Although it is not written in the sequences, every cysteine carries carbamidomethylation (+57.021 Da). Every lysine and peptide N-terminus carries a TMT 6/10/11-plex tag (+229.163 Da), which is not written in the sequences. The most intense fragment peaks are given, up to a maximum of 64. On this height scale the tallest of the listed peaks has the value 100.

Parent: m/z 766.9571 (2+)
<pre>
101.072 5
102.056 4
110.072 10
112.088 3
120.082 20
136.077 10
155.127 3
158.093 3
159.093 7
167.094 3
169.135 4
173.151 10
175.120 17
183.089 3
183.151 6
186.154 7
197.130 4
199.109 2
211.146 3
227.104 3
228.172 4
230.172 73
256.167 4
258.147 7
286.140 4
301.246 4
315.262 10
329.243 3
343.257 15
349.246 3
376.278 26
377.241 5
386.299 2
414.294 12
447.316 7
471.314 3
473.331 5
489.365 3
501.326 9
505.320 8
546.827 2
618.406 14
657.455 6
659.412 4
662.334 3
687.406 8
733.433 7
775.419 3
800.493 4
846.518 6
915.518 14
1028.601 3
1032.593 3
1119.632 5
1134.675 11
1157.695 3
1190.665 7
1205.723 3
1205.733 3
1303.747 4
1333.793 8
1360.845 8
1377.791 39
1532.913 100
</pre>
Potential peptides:
  LASWLN[+0.9840]LEK - 99%
Modifications: deamidation on N6
Chemical formula: C66[13C]8H119N13[15N]2O19
Calculated monoisotopic mass: 1531.9016 Da
Bond coverage: 8 of 8
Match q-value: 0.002
Source protein: 30S ribosomal protein S1 (rpsA, Q0KDH6)
Residues: 97-105
Neutral mass: 1531.900 Da
Fragment assignments: precursor+ = 1532.913; whole tag = 230.172; y1+ = 376.278; b1+ = 343.257; y3+ = 618.406; b6+ = 915.518; b2+ = 414.294; a1+ = 315.262; b3+ = 501.326; y2+ = 505.320; b4+ = 687.406; y4+ = 733.433; Imm-W = 159.093; y8+ = 1190.665; y5+ = 846.518; a3+ = 473.331; y7+ = 1119.632; Imm-E = 102.056; a4+ = 659.412; b5+ = 800.493; y6+ = 1032.593; b7+ = 1028.601; a2+ = 386.299

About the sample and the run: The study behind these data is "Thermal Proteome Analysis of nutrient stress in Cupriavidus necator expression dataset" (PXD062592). Origin (species): Cupriavidus necator H16. Sample conditions: strain: H16; material: cells. The protease here was trypsin. MS instrument: Q Exactive. These are deconvoluted peaks, so an ion of higher charge, the precursor included, can appear at its 1+ m/z.